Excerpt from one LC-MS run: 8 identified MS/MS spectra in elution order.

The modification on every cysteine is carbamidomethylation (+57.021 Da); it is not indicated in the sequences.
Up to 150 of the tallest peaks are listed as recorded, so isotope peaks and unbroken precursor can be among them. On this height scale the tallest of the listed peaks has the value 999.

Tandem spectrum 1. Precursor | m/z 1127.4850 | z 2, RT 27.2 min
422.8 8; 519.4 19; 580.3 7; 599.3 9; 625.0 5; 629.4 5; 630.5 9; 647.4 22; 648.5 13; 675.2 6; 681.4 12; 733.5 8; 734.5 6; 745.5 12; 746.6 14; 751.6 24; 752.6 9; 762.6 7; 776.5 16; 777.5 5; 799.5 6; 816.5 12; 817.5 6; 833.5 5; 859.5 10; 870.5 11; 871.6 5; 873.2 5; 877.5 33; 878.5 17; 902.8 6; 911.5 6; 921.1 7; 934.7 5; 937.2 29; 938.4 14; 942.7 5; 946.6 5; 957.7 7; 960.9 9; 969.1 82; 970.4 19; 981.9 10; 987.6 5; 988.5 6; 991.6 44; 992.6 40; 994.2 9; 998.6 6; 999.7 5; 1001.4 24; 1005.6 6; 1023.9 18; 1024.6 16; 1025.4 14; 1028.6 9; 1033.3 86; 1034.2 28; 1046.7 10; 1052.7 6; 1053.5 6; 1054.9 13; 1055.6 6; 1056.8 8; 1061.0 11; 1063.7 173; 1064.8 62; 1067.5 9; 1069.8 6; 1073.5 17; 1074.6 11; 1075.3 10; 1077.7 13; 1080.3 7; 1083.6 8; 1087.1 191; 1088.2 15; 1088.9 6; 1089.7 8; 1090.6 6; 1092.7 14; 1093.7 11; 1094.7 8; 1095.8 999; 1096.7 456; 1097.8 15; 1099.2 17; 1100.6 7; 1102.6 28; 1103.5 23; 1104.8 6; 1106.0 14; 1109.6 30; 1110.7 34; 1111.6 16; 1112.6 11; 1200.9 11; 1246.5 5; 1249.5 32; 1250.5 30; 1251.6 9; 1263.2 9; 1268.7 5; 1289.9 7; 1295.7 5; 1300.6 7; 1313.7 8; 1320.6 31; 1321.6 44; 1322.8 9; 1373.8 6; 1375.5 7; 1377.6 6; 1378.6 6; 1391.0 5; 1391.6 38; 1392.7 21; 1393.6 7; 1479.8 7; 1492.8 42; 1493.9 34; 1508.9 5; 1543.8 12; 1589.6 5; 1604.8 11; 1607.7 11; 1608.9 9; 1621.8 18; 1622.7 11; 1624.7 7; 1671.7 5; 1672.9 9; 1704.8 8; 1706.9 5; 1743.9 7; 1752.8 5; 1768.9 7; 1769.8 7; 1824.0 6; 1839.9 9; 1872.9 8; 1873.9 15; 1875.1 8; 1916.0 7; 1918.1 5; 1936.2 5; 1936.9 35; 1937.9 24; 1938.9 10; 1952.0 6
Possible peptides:
* [Acetyl]-M[Oxidation]KPAM[Oxidation]ETAAEENTEQSQER (prob. 0.90)
Chemical formula: C88H144N26O39S2 | Calculated mass: 2252.9525 Da | Precursor error: +1.3 ppm
Peak identities:
y5	647.4
y7	877.5
y8	991.6
y10	1249.5
y11	1320.6
y12	1391.6
y13	1492.8
y17	1936.9
y17^2+	969.1
y18^2+	1033.3
y9-H2O	1102.6
y7 isotope	878.5
y10 isotope	1250.5
y12 isotope	1392.7
y13 isotope	1493.9
y17 isotope	1937.9

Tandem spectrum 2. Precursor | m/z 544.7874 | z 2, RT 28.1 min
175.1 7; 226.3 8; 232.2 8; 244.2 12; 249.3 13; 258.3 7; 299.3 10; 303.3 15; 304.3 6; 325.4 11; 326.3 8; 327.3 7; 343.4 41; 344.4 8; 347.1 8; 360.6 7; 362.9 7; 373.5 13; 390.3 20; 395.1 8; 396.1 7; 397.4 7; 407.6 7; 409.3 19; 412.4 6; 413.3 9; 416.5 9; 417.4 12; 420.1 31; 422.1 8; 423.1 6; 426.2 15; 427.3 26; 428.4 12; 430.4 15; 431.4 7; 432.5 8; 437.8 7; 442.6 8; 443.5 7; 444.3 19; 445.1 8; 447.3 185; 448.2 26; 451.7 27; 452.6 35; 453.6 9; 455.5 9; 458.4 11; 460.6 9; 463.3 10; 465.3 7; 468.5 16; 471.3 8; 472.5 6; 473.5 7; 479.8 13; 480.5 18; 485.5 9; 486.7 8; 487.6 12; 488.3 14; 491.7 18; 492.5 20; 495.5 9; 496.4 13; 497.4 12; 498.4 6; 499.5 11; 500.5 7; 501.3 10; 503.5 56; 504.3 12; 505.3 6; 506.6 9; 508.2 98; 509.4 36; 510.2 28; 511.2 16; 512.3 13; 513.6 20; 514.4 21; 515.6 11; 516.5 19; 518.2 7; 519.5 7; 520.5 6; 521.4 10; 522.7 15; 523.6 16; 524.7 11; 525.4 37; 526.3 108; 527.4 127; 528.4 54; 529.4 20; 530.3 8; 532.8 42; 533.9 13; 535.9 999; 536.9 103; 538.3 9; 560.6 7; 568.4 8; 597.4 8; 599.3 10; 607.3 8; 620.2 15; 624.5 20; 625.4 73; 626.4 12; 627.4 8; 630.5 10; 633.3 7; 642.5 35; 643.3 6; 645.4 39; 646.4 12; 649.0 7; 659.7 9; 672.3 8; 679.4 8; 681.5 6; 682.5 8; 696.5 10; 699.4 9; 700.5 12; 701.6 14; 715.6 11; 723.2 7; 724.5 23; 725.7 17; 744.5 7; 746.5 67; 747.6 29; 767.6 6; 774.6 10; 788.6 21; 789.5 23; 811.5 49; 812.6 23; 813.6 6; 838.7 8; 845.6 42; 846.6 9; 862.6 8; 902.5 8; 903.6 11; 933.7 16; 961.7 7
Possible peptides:
* QDVTVVGSAGR (prob. 0.99)
Chemical formula: C44H77N15O17 | Calculated mass: 1087.5622 Da | Precursor error: -1.8 ppm
Peak identities:
y4	390.3
y5	447.3
y7	645.4
y8	746.5
y9	845.6
b3	343.4
b6	642.5
b4-NH3	427.3
b5-H2O	525.4
b5-NH3	526.3
b6-H2O	624.5
b6-NH3	625.4
prec-H2O^2+	535.9
y5 isotope	448.2
b6-NH3 isotope	626.4
b6 isotope	643.3
y7 isotope	646.4
y8 isotope	747.6
y9 isotope	846.6

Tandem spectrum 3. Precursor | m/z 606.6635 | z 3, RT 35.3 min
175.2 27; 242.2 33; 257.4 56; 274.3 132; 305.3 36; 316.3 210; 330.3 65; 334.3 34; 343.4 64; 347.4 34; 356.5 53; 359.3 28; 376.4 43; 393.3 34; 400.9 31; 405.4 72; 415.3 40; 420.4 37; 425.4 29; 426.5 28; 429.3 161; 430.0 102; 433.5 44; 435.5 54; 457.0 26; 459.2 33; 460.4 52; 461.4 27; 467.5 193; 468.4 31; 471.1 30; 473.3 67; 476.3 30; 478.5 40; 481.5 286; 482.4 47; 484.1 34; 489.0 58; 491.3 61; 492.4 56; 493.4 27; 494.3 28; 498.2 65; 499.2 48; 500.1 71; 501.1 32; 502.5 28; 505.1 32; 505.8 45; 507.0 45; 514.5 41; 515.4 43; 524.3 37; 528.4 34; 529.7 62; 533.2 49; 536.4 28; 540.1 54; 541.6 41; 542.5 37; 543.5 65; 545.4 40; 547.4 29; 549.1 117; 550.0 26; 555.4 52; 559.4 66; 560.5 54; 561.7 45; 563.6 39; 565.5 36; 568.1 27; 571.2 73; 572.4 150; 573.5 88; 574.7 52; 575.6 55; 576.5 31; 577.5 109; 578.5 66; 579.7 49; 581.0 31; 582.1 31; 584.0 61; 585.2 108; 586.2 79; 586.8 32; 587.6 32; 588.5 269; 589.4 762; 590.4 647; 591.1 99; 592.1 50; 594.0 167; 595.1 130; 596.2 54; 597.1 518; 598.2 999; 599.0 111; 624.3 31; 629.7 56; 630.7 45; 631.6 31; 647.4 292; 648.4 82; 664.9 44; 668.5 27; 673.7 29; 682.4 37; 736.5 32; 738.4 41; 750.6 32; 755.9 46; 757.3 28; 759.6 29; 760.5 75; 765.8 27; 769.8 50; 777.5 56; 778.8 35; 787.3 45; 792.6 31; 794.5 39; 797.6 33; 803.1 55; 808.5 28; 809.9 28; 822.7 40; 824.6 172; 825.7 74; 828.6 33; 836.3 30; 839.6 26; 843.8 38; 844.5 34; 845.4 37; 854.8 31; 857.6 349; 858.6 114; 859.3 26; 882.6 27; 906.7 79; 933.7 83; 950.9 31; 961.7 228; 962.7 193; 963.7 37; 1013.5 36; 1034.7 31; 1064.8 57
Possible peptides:
* MVQRPVIHPLSSPSNR (prob. 0.99)
Chemical formula: C78H132N26O22S | Calculated mass: 1816.9730 Da | Precursor error: -2.4 ppm
Peak identities:
y1	175.2
y3	376.4
y4	473.3
y6	647.4
y7	760.5
y8	857.6
y8^2+	429.3
b4	515.4
b7	824.6
b8	961.7
b8^2+	481.5
b10-H2O^2+	577.5
y6 isotope	648.4
b7 isotope	825.7
y8 isotope	858.6

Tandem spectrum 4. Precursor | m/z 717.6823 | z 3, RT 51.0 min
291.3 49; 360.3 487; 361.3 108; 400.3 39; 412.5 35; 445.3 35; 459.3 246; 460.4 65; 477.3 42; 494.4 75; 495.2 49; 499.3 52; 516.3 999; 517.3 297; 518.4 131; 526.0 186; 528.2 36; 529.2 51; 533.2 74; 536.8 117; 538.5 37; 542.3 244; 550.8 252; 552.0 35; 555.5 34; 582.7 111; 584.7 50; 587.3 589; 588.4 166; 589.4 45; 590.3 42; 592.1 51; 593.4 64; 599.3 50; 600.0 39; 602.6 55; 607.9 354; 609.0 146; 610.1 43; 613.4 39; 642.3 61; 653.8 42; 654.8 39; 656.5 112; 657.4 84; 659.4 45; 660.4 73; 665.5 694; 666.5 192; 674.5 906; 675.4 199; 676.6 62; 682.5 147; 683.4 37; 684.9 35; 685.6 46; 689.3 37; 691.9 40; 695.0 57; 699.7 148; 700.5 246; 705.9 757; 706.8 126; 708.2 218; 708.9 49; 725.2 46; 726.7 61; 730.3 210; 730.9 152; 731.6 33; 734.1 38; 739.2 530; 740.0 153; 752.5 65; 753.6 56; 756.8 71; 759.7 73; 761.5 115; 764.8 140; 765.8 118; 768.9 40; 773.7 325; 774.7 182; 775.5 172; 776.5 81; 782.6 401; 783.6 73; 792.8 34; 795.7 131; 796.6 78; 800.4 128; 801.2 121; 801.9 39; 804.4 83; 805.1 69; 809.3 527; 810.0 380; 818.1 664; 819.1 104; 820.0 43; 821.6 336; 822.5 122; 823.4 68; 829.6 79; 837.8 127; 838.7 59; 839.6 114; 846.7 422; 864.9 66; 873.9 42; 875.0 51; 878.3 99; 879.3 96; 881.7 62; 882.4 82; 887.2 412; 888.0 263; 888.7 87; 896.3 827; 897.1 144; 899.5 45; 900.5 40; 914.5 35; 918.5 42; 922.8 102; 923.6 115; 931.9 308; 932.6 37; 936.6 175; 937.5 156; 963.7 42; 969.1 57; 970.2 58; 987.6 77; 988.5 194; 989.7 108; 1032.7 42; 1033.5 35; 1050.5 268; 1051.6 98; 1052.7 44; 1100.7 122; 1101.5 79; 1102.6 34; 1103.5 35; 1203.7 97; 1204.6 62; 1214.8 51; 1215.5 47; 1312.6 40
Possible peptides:
* LTGFHETSNINDFSAGVANR at M+1 (prob. 0.90)
* [Acetyl]-EKCTESLPNLNAETSFLR (prob. 0.05)
Another sequence also explains some of the peaks.
Chemical formula: C92H140N28O32 | Calculated mass: 2149.0188 Da
Peak identities for the first candidate:
y3	360.3
y4	459.3
y5	516.3
y6	587.3
y7	674.5
y8	821.6
y9	936.6
y10	1050.5
y10^2+	526.0
b10	1100.7
b10^2+	550.8
b11^2+	607.9
b12^2+	665.5
b13^2+	739.2
b14^2+	782.6
b15^2+	818.1
b16^2+	846.7
b17^2+	896.3
b18^2+	931.9
b19^2+	988.5
y5-NH3	499.3
y8-NH3	804.4
y3 isotope	361.3
y4 isotope	460.4
y5 isotope	517.3
y6 isotope	588.4
y7 isotope	675.4
y8 isotope	822.5
y10 isotope	1051.6
b10 isotope	1101.5

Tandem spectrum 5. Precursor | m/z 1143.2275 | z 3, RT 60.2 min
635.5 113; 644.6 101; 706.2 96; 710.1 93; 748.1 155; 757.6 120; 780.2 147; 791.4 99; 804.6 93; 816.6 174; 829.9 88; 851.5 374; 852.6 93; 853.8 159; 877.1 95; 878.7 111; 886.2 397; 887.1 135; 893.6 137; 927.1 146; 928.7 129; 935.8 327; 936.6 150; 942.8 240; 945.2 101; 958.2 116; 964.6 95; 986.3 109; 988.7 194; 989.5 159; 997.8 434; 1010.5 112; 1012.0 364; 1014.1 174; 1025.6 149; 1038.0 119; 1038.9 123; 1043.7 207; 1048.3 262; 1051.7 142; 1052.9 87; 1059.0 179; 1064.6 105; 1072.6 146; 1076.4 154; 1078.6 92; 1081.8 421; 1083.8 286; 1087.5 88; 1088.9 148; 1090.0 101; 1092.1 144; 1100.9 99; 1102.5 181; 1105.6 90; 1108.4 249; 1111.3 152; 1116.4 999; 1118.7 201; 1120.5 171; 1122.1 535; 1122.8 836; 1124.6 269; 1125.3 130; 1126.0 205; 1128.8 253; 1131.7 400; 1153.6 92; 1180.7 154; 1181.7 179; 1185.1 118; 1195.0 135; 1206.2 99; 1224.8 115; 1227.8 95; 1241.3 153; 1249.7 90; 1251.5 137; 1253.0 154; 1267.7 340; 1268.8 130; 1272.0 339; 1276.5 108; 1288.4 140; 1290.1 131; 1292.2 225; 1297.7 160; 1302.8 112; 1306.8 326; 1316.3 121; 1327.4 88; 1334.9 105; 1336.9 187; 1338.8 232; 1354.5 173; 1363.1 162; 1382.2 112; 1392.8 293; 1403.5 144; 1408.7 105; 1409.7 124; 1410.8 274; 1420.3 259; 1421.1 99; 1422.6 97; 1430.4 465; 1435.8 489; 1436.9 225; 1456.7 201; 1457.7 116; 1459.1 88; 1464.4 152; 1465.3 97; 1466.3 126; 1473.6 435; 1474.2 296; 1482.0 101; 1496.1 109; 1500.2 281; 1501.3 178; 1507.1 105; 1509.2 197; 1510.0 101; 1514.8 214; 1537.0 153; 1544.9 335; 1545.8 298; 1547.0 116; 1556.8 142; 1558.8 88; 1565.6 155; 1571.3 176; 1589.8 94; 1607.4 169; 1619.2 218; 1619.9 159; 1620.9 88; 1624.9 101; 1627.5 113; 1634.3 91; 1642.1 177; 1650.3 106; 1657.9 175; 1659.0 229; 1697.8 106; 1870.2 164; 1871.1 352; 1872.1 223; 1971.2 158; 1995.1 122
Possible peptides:
* KAVLASMDNENM[Oxidation]HTPDIGGQGTTSQAIQDIIR (prob. 0.90)
Chemical formula: C141H235N43O52S2 | Calculated mass: 3426.6508 Da | Precursor error: +2.9 ppm
Peak identities:
y6	757.6
y9	1043.7
y12	1302.8
y15	1544.9
y16	1657.9
y18^2+	935.8
y19^2+	986.3
y22^2+	1185.1
y23^2+	1249.7
y24^2+	1306.8
y27^2+	1473.6
y31^2+	1650.3
b14	1558.8
b16^2+	886.2
b21^2+	1092.1
b27^2+	1392.8
b28^2+	1456.7
b31^2+	1627.5
y15 isotope	1545.8

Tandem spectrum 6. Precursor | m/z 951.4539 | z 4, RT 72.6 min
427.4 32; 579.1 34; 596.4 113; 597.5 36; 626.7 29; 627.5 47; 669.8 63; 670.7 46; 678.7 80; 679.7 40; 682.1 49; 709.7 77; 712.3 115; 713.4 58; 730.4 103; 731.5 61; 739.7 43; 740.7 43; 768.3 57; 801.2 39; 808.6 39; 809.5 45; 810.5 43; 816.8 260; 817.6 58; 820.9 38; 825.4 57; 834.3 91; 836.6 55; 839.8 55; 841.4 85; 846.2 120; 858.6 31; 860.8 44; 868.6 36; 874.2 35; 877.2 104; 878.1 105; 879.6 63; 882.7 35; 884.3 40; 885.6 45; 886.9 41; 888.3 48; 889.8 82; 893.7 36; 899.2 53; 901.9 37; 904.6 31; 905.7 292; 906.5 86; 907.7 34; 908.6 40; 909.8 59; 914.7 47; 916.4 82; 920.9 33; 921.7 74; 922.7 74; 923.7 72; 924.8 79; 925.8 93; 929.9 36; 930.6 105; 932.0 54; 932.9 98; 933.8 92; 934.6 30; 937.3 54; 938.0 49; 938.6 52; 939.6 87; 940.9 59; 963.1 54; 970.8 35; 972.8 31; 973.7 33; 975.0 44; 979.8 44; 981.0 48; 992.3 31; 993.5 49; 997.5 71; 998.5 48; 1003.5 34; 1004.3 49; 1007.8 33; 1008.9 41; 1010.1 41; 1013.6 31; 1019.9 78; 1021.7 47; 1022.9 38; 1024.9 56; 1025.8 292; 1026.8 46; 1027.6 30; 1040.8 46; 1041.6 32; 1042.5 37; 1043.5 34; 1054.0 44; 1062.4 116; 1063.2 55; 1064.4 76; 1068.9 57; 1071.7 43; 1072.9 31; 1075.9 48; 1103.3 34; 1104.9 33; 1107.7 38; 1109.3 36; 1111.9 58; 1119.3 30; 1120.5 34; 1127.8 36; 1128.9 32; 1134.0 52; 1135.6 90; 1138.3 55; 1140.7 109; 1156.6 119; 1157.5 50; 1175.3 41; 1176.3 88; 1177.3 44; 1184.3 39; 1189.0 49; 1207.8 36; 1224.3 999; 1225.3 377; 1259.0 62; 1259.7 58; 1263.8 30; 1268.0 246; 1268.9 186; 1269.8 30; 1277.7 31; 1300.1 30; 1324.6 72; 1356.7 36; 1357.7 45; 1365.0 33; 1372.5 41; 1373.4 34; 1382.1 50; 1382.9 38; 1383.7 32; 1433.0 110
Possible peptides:
* QEESQQPLTDLSPAGVTVLGAFGDSPTPTPDHEEPR (prob. 0.90)
Chemical formula: C163H252N44O61 | Calculated mass: 3801.7970 Da | Precursor error: -2.7 ppm
Peak identities:
y17^2+	905.7
y24^2+	1224.3
y25^2+	1268.0
b6	730.4
b10	1156.6
b12	1356.7
b22^2+	1135.6
b6-H2O	712.3
y16^2+ or y26-H2O^3+	877.2
b6-H2O isotope	713.4
b6 isotope	731.5
b10 isotope	1157.5

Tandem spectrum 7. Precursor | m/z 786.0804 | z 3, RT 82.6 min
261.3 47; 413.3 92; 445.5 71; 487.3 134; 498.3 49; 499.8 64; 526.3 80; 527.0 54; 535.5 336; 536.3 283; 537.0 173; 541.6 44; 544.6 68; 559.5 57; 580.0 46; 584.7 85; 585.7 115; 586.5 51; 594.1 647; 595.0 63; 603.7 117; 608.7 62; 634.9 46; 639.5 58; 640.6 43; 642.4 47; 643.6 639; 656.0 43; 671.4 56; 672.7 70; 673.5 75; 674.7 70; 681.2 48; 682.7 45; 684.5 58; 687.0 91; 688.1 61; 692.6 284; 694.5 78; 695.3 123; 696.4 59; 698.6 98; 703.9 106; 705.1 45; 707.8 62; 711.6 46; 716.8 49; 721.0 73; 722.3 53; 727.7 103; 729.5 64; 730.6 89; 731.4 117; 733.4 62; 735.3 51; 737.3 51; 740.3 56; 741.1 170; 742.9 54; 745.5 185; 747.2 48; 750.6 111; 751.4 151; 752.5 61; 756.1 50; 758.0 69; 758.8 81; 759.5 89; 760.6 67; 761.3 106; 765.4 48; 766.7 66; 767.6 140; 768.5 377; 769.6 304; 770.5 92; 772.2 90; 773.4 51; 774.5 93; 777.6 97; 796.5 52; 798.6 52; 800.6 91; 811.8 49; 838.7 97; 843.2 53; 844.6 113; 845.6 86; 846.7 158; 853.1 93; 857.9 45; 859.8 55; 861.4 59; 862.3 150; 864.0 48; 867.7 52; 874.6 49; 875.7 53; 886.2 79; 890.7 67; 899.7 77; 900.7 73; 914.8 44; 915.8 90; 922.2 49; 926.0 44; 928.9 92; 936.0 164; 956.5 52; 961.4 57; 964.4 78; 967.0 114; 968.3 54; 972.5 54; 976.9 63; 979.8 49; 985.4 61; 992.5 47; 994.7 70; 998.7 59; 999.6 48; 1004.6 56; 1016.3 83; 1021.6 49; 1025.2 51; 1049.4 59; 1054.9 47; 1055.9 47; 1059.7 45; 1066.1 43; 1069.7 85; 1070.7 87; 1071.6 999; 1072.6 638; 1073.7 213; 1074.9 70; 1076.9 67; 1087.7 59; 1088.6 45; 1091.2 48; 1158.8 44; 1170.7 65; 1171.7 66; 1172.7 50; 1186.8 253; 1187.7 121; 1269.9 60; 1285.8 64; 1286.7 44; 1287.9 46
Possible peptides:
* TSESQLVAVTAVVPDWWPTAAK (prob. 0.99)
Chemical formula: C108H166N26O33 | Calculated mass: 2355.2111 Da | Precursor error: +3.5 ppm
Peak identities:
y5	487.3
y6	673.5
y9	1071.6
y10	1170.7
b7	745.5
b11	1087.7
b12	1186.8
b12^2+	594.1
b13	1285.8
b13^2+	643.6
b17^2+	936.0
b11-H2O^2+	535.5
y9 isotope	1072.6
b11 isotope	1088.6
b12 isotope	1187.7
b13 isotope	1286.7

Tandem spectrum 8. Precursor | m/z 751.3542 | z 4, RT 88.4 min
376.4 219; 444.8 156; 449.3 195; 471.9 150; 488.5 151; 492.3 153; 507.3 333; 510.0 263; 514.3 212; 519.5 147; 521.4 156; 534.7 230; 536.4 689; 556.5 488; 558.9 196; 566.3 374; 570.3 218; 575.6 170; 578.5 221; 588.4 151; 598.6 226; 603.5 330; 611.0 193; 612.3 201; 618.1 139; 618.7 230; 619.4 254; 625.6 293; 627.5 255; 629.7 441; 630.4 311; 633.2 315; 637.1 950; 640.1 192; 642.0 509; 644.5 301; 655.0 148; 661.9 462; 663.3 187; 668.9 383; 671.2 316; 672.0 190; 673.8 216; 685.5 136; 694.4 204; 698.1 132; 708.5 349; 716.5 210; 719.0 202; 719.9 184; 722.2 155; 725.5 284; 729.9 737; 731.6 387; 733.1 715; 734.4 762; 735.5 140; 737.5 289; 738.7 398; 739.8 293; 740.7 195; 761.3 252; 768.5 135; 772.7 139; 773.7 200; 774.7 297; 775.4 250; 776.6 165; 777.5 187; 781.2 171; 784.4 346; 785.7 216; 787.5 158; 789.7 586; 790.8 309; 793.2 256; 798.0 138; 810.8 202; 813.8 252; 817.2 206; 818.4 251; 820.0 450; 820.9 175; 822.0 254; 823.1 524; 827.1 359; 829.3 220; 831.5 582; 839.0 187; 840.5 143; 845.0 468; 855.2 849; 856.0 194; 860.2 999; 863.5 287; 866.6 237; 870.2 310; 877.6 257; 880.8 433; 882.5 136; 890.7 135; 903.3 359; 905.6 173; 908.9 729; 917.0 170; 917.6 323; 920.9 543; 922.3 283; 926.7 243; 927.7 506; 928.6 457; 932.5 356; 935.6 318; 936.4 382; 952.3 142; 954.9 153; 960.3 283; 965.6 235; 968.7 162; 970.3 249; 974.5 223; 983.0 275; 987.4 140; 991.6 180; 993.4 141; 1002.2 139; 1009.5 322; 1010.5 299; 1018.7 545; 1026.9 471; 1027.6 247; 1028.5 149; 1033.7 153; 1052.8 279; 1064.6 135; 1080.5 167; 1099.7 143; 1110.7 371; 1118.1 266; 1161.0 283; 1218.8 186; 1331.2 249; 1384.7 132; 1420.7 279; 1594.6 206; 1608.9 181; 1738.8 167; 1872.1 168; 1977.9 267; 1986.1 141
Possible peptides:
* LLASEIYDILQSSNLADGDSFNEMNSR (prob. 0.90)
Chemical formula: C127H200N34O48S | Calculated mass: 3001.3975 Da | Precursor error: -3.3 ppm
Peak identities:
y4	507.3
y12^2+	672.0
y14^2+	785.7
y17^2+	936.4
b5	514.3
b8	905.6
b9	1018.7
b14^2+	774.7
b16^2+	866.6
b13-H2O^2+	708.5

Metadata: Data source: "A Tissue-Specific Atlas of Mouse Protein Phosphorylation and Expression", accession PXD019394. The sample comes from Mus musculus. Digestion was done with trypsin. Instrument: LTQ Orbitrap, CID. MS2 resolution: low (0.5 m/z tolerance).